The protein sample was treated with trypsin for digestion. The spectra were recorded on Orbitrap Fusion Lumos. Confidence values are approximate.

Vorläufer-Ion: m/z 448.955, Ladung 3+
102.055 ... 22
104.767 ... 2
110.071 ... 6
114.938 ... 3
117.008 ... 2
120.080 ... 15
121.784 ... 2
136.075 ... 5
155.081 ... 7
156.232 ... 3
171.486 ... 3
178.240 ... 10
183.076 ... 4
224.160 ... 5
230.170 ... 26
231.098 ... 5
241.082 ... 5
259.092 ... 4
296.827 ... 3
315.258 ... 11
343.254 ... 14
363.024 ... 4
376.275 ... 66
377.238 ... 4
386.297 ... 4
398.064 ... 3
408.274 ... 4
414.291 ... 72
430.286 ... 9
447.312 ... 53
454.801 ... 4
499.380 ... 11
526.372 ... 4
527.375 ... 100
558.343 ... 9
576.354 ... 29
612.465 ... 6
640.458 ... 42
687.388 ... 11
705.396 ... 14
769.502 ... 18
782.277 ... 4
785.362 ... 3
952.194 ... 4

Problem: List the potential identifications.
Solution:
- [TMT6plex]-IALLEEAK[TMT6plex] [98%]

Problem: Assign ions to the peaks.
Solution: 102.055 imm. E, 224.160 y2(2+), 230.170 whole tag, 231.098 int EE-28, 241.082 int EE-18, 259.092 int EE, 315.258 a1, 343.254 b1, 376.275 y1, 386.297 a2, 414.291 b2, 430.286 y2-17, 447.312 y2, 499.380 a3, 527.375 b3, 558.343 y3-18, 576.354 y3, 612.465 a4, 640.458 b4, 687.388 y4-18, 705.396 y4, 769.502 b5

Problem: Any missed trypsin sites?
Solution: Missed cleavages: none.

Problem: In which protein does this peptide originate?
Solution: FERM domain-containing protein (RDX, A0ABI7XKC6), residues 428 to 435; number of other genes with the same peptide: 1.